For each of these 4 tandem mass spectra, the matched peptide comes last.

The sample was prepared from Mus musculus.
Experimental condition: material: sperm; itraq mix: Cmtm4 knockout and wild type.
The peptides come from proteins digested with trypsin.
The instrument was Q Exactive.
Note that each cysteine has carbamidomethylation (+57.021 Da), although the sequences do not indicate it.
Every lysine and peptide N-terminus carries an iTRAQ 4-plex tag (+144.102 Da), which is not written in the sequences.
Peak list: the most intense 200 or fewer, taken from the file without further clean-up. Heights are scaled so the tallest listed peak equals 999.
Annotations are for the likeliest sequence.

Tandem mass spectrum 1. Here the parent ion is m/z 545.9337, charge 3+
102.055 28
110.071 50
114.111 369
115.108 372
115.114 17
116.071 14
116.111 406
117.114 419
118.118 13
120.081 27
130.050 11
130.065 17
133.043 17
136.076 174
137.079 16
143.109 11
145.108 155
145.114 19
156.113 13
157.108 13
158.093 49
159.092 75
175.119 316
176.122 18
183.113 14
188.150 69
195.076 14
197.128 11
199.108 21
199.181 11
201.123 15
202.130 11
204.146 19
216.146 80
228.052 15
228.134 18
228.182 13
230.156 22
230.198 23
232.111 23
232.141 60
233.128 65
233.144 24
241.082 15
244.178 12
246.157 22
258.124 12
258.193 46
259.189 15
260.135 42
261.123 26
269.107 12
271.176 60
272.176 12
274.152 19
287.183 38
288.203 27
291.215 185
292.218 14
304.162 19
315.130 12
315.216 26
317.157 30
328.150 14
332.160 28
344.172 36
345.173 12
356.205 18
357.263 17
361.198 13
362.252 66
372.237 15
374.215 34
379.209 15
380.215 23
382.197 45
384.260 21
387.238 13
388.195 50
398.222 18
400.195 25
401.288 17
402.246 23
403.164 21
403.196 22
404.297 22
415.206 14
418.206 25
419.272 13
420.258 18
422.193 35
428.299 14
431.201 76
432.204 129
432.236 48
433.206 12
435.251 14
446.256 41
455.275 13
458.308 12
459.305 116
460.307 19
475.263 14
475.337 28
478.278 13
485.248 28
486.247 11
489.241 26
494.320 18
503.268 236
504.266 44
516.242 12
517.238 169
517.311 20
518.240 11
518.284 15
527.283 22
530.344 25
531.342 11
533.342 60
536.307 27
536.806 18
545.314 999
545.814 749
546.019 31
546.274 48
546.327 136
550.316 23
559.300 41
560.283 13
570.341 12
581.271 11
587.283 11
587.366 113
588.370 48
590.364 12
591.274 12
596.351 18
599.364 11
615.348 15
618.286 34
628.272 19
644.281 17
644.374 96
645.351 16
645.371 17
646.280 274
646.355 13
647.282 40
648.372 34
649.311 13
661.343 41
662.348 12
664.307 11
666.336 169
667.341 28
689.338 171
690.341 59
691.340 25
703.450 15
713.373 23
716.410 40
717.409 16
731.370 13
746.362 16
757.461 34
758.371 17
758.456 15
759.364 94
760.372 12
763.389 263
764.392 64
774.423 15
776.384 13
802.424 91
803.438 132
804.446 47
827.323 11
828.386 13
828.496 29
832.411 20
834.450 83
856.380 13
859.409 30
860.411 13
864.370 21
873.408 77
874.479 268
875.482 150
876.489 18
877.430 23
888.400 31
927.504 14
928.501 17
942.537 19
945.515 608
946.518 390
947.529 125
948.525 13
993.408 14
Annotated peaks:
| m/z | ion |
|---|---|
| 175.119 | y1 +R |
| 361.198 | y2 +W |
| 432.236 | y3 +A |
| 503.268 | y4 +A |
| 666.336 | y5 +Y |
| 763.389 | y6 +P |
| 382.197 | y6^2 |
| 877.430 | y7 +N |
| 560.283 | y9^2 +EL |
| 260.135 | b1 +D |
| 388.195 | b2 +Q |
| 517.238 | b3 +E |
| 646.280 | b4 +E |
| 759.364 | b5 +L |
| 873.408 | b6 +N |
| 157.108 | y1-18 |
| 158.093 | y1-17 |
| 344.172 | y2-17 |
| 415.206 | y3-17 |
| 649.311 | y5-17 |
| 746.362 | y6-17 |
| 628.272 | b4-18 |
| 856.380 | b6-17 |
| 232.141 | a1 |
| 489.241 | a3 |
| 618.286 | a4 |
| 731.370 | a5 |
| 332.160 | int PYA |
| 403.196 | int PYAA |
| 102.055 | E immonium |
| 136.076 | Y immonium |
| 159.092 | W immonium |
| 145.108 | tag ion |
| 114.111 | reporter |
| 115.108 | reporter |
| 115.114 | reporter |
| 116.111 | reporter |
| 117.114 | reporter |
| 118.118 | reporter isotope |
| 137.079 | Y immonium isotope |
| 176.122 | y1 isotope |
| 233.144 | a1 isotope |
| 345.173 | y2-17 isotope |
| 518.240 | b3 isotope |
| 647.282 | b4 isotope |
| 667.341 | y5 isotope |
| 760.372 | b5 isotope |
| 764.392 | y6 isotope |
ID: DQEELNPYAAWR
Posterior probability: 0.99
Calculated monoisotopic mass: 1634.7811 Da
Error: -1.1 ppm

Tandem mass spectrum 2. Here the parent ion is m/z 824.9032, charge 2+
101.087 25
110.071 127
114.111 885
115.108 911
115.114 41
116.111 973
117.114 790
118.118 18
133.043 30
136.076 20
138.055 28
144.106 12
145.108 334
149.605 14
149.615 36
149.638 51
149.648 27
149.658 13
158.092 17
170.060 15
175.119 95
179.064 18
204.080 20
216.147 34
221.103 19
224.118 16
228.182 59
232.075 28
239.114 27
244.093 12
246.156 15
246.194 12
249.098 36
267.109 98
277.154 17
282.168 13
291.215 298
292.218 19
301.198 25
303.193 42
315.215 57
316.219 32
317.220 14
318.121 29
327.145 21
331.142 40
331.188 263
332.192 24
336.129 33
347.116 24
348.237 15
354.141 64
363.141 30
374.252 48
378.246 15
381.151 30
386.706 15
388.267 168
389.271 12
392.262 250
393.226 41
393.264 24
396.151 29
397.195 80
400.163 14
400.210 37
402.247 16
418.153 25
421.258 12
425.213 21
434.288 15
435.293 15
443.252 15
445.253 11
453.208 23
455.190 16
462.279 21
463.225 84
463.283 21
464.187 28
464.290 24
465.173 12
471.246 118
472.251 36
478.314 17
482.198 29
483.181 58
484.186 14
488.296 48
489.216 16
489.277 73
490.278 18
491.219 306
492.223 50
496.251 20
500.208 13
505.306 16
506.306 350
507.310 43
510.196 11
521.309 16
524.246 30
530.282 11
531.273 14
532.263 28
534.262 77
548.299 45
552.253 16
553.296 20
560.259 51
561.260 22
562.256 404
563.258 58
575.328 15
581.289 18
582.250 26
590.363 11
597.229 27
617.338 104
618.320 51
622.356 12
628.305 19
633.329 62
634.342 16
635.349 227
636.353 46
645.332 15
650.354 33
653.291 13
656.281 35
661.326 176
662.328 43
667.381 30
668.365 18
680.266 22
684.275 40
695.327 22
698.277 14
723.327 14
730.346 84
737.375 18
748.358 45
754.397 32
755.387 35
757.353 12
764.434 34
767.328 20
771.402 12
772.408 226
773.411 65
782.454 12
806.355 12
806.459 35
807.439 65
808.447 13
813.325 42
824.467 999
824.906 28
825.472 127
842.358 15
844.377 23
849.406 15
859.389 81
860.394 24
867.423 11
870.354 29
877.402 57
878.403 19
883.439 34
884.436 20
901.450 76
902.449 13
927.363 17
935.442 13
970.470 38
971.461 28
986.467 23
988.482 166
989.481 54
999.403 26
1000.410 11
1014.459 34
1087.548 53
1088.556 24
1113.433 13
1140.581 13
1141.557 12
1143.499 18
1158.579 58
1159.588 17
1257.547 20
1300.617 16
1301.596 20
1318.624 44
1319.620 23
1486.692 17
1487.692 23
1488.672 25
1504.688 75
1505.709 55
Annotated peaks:
| m/z | ion |
|---|---|
| 291.215 | y1 +K |
| 392.262 | y2 +T |
| 506.306 | y3 +N |
| 635.349 | y4 +E |
| 772.408 | y5 +H |
| 386.706 | y5^2 |
| 901.450 | y6 +E |
| 988.482 | y7 +S |
| 1087.548 | y8 +V |
| 1158.579 | y9 +A |
| 1318.624 | y10 +C |
| 331.188 | b1 +W |
| 491.219 | b2 +C |
| 562.256 | b3 +A |
| 661.326 | b4 +V |
| 748.358 | b5 +S |
| 877.402 | b6 +E |
| 1014.459 | b7 +H |
| 1143.499 | b8 +E |
| 1257.547 | b9 +N |
| 374.252 | y2-18 |
| 488.296 | y3-18 |
| 489.277 | y3-17 |
| 617.338 | y4-18 |
| 618.320 | y4-17 |
| 754.397 | y5-18 |
| 755.387 | y5-17 |
| 883.439 | y6-18 |
| 970.470 | y7-18 |
| 971.461 | y7-17 |
| 1140.581 | y9-18 |
| 1141.557 | y9-17 |
| 1300.617 | y10-18 |
| 1301.596 | y10-17 |
| 730.346 | b5-18 |
| 859.389 | b6-18 |
| 303.193 | a1 |
| 463.225 | a2 |
| 534.262 | a3 |
| 633.329 | a4 |
| 849.406 | a6 |
| 986.467 | a7 |
| 824.906 | prec^2 |
| 204.080 | int CA-28 |
| 232.075 | int CA |
| 239.114 | int EH-28 |
| 244.093 | int EN |
| 249.098 | int EH-18 |
| 267.109 | int EH |
| 331.142 | int CAV |
| 336.129 | int SEH-18 |
| 354.141 | int SEH |
| 363.141 | int HEN-18 |
| 381.151 | int HEN |
| 396.151 | int EHE |
| 453.208 | int VSEH |
| 482.198 | int HENT |
| 483.181 | int SEHE |
| 510.196 | int EHEN |
| 110.071 | H immonium |
| 133.043 | C(cam) immonium |
| 145.108 | tag ion |
| 114.111 | reporter |
| 115.108 | reporter |
| 115.114 | reporter |
| 116.111 | reporter |
| 117.114 | reporter |
| 118.118 | reporter isotope |
| 292.218 | y1 isotope |
| 332.192 | b1 isotope |
| 393.264 | y2 isotope |
| 484.186 | int SEHE isotope |
| 490.278 | y3-17 isotope |
| 492.223 | b2 isotope |
| 507.310 | y3 isotope |
| 563.258 | b3 isotope |
| 636.353 | y4 isotope |
| 662.328 | b4 isotope |
| 773.411 | y5 isotope |
| 860.394 | b6-18 isotope |
| 878.403 | b6 isotope |
| 884.436 | y6-18 isotope |
| 902.449 | y6 isotope |
| 989.481 | y7 isotope |
| 1088.556 | y8 isotope |
| 1159.588 | y9 isotope |
| 1319.620 | y10 isotope |
ID: WCAVSEHENTK
Posterior probability: 0.99
Calculated monoisotopic mass: 1647.7919 Da
Error: -0.0 ppm

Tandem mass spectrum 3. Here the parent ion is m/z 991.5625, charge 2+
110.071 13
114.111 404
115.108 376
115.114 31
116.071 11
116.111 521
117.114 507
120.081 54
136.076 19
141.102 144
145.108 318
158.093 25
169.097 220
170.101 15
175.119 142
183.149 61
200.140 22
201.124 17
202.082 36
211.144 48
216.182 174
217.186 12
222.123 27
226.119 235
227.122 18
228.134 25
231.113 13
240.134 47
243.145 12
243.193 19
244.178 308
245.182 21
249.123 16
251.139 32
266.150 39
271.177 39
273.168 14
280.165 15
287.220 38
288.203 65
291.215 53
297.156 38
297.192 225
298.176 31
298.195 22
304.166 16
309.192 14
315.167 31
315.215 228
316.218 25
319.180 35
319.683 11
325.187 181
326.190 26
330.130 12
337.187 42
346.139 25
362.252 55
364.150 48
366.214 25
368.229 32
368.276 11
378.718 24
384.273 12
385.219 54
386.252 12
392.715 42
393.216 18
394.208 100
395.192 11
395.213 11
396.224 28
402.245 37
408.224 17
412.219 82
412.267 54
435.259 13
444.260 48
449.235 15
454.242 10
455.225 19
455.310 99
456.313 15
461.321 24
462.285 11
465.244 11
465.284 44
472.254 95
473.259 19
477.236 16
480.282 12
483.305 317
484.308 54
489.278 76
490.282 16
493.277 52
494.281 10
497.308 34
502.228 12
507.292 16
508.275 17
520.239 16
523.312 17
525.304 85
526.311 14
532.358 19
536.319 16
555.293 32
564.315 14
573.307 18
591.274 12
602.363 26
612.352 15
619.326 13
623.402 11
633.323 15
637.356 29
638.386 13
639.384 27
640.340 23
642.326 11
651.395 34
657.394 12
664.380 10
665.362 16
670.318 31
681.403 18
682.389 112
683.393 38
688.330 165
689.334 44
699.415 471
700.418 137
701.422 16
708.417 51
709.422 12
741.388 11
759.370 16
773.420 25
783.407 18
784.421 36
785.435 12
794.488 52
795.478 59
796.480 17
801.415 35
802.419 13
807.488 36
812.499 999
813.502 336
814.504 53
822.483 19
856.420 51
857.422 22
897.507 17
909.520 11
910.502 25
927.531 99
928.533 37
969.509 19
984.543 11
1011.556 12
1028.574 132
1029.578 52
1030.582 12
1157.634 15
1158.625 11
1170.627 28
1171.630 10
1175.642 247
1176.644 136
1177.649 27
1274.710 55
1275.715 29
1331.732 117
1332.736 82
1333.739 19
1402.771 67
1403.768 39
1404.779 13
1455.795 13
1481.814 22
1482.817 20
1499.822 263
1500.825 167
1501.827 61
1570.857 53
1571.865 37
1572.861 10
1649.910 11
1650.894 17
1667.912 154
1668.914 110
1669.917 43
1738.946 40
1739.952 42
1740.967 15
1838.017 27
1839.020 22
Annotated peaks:
| m/z | ion |
|---|---|
| 175.119 | y1 +R |
| 288.203 | y2 +I |
| 402.245 | y3 +N |
| 489.278 | y4 +S |
| 602.363 | y5 +I |
| 699.415 | y6 +P |
| 812.499 | y7 +I |
| 927.531 | y8 +D |
| 1028.574 | y9 +T |
| 1175.642 | y10 +F |
| 1274.710 | y11 +V |
| 1331.732 | y12 +G |
| 1402.771 | y13 +A |
| 1499.822 | y14 +P |
| 1570.857 | y15 +A |
| 1667.912 | y16 +P |
| 1738.946 | y17 +A |
| 244.178 | b1 +V |
| 315.215 | b2 +A |
| 412.267 | b3 +P |
| 483.305 | b4 +A |
| 651.395 | b6 +PA |
| 708.417 | b7 +G |
| 807.488 | b8 +V |
| 1170.627 | b11 +FTD |
| 158.093 | y1-17 |
| 271.177 | y2-17 |
| 385.219 | y3-17 |
| 472.254 | y4-17 |
| 681.403 | y6-18 |
| 682.389 | y6-17 |
| 794.488 | y7-18 |
| 795.478 | y7-17 |
| 909.520 | y8-18 |
| 910.502 | y8-17 |
| 1011.556 | y9-17 |
| 1157.634 | y10-18 |
| 1481.814 | y14-18 |
| 1649.910 | y16-18 |
| 1650.894 | y16-17 |
| 216.182 | a1 |
| 287.220 | a2 |
| 384.273 | a3 |
| 455.310 | a4 |
| 623.402 | a6 |
| 141.102 | int AP-28 |
| 169.097 | int AP |
| 183.149 | int IP-28 |
| 200.140 | int NI-28 |
| 201.124 | int IS |
| 202.082 | int SN |
| 211.144 | int IP |
| 226.119 | int PAG |
| 228.134 | int NI |
| 231.113 | int FT-18 |
| 240.134 | int APA |
| 249.123 | int FT |
| 266.150 | int PAP |
| 280.165 | int PIS-18 |
| 297.156 | int APAG |
| 298.176 | int PIS |
| 304.166 | int GVF |
| 315.167 | int ISN |
| 325.187 | int PAGV |
| 337.187 | int APAP |
| 346.139 | int FTD-18 |
| 364.150 | int FTD |
| 394.208 | int PAPAG |
| 412.219 | int PISN |
| 477.236 | int FTDI |
| 493.277 | int PAPAGV |
| 525.304 | int PISNI |
| 573.307 | int PAGVFT |
| 120.081 | F immonium |
| 145.108 | tag ion |
| 114.111 | reporter |
| 115.108 | reporter |
| 115.114 | reporter |
| 116.111 | reporter |
| 117.114 | reporter |
| 170.101 | int AP isotope |
| 217.186 | a1 isotope |
| 227.122 | int PAG isotope |
| 245.182 | b1 isotope |
| 316.218 | b2 isotope |
| 326.190 | int PAGV isotope |
| 395.213 | int PAPAG isotope |
| 456.313 | a4 isotope |
| 473.259 | y4-17 isotope |
| 484.308 | b4 isotope |
| 490.282 | y4 isotope |
| 494.281 | int PAPAGV isotope |
| 526.311 | int PISNI isotope |
| 683.393 | y6-17 isotope |
| 700.418 | y6 isotope |
| 701.422 | y6 2nd isotope |
| 709.422 | b7 isotope |
| 796.480 | y7-17 isotope |
| 813.502 | y7 isotope |
| 814.504 | y7 2nd isotope |
| 928.533 | y8 isotope |
| 1029.578 | y9 isotope |
| 1030.582 | y9 2nd isotope |
| 1171.630 | b11 isotope |
| 1176.644 | y10 isotope |
| 1177.649 | y10 2nd isotope |
| 1275.715 | y11 isotope |
| 1332.736 | y12 isotope |
| 1333.739 | y12 2nd isotope |
| 1403.768 | y13 isotope |
| 1404.779 | y13 2nd isotope |
| 1482.817 | y14-18 isotope |
| 1500.825 | y14 isotope |
| 1501.827 | y14 2nd isotope |
| 1571.865 | y15 isotope |
| 1572.861 | y15 2nd isotope |
| 1668.914 | y16 isotope |
| 1669.917 | y16 2nd isotope |
| 1739.952 | y17 isotope |
| 1740.967 | y17 2nd isotope |
ID: VAPAPAGVFTDIPISNIR
Posterior probability: 0.99
Calculated monoisotopic mass: 1981.1118 Da
Error: -0.7 ppm

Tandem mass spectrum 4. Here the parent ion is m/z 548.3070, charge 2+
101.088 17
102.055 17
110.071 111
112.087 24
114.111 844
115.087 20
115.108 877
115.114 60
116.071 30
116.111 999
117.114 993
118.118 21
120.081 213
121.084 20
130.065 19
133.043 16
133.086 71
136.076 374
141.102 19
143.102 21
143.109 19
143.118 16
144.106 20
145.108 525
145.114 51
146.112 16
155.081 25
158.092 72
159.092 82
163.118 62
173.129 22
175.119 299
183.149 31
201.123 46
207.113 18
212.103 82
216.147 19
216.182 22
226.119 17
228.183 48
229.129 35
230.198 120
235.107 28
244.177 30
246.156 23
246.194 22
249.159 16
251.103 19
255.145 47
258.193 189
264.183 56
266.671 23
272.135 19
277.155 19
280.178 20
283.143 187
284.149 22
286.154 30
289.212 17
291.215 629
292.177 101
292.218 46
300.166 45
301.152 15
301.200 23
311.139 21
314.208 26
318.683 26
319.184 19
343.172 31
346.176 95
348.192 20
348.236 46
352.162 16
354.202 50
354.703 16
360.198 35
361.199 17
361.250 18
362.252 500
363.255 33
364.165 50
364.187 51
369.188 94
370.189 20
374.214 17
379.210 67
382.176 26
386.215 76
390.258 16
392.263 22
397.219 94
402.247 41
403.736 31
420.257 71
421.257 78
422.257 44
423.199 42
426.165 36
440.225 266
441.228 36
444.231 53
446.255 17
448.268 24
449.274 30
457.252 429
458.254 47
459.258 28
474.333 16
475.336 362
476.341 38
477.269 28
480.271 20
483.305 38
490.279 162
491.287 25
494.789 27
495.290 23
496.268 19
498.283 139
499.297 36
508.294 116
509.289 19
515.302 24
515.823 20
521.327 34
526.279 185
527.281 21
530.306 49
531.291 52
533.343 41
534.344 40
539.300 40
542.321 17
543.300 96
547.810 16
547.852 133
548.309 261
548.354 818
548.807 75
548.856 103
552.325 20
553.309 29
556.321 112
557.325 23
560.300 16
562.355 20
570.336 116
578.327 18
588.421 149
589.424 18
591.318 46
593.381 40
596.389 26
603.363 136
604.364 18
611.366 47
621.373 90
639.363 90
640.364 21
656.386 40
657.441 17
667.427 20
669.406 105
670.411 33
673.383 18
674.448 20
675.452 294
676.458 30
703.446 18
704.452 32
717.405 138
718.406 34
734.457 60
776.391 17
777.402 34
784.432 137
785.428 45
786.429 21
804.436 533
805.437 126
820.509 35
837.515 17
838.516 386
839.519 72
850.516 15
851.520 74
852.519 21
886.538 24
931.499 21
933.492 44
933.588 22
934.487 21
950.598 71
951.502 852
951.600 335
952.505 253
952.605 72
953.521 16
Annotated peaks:
| m/z | ion |
|---|---|
| 175.119 | y1 +R |
| 246.156 | y2 +A |
| 360.198 | y4 +GG |
| 457.252 | y5 +P |
| 229.129 | y5^2 |
| 570.336 | y6 +L |
| 717.405 | y7 +F |
| 804.436 | y8 +S |
| 292.177 | b1 +F |
| 379.210 | b2 +S |
| 526.279 | b3 +F |
| 639.363 | b4 +L |
| 158.092 | y1-17 |
| 286.154 | y3-17 |
| 343.172 | y4-17 |
| 440.225 | y5-17 |
| 553.309 | y6-17 |
| 277.155 | y6-17^2 |
| 264.183 | a1 |
| 498.283 | a3 |
| 611.366 | a4 |
| 539.300 | prec-18^2 |
| 548.309 | prec^2 |
| 212.103 | int PGG |
| 348.192 | int SFL |
| 112.087 | R-17 immonium |
| 120.081 | F immonium |
| 145.108 | tag ion |
| 114.111 | reporter |
| 115.108 | reporter |
| 115.114 | reporter |
| 116.111 | reporter |
| 117.114 | reporter |
| 118.118 | reporter isotope |
| 121.084 | F immonium isotope |
| 146.112 | tag ion isotope |
| 361.199 | y4 isotope |
| 441.228 | y5-17 isotope |
| 458.254 | y5 isotope |
| 459.258 | y5 2nd isotope |
| 527.281 | b3 isotope |
| 548.807 | prec^2 isotope |
| 640.364 | b4 isotope |
| 718.406 | y7 isotope |
| 805.437 | y8 isotope |
ID: FSFLPGGAR
Posterior probability: 0.99
Calculated monoisotopic mass: 1094.5995 Da
Error: -0.0 ppm